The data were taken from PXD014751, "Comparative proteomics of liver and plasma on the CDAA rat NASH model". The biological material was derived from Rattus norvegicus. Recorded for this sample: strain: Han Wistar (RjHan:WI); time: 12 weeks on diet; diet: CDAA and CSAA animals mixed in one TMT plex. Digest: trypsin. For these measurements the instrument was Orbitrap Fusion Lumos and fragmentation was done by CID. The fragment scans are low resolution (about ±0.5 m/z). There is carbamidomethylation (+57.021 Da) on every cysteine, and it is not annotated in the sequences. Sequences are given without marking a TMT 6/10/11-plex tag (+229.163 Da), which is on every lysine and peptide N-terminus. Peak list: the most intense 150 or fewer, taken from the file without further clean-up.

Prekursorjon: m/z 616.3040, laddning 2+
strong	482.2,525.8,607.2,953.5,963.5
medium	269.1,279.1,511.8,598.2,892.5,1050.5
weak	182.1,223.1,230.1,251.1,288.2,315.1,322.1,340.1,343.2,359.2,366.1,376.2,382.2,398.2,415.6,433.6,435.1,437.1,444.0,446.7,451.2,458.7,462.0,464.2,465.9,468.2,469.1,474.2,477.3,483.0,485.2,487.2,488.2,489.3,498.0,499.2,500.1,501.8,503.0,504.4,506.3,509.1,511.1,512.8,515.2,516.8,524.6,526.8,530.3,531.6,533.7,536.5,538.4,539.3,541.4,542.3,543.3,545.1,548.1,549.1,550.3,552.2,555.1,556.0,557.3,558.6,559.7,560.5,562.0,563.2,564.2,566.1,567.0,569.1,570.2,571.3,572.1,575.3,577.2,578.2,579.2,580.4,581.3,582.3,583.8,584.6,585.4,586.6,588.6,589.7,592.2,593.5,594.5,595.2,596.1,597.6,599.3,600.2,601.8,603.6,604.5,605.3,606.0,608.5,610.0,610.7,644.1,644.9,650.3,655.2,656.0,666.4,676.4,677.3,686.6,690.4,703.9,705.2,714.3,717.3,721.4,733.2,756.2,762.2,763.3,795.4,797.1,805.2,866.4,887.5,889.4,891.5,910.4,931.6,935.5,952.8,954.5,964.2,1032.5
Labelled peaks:
| m/z | ion |
|---|---|
| 182.1 | y1 +Y |
| 269.1 | y2 +S |
| 650.3 | b4 |
| 763.3 | b5 +L |
| 892.5 | b6 +E |
| 963.5 | b7 +A |
| 1050.5 | b8 +S |
| 1032.5 | b8-18 |
| 607.2 | p-18(2+) |
Best match: AGEYLEASY - firm
PTMs: only the fixed ones
Formula: C53[13C]4H83N10[15N]O19
Calculated mass: 1230.5971 Da
Error: -3.0 ppm
Share of listed intensity explained: 26%
Cleavages seen: 5 of 8
Order not fixed by the main ion series: A1-Y4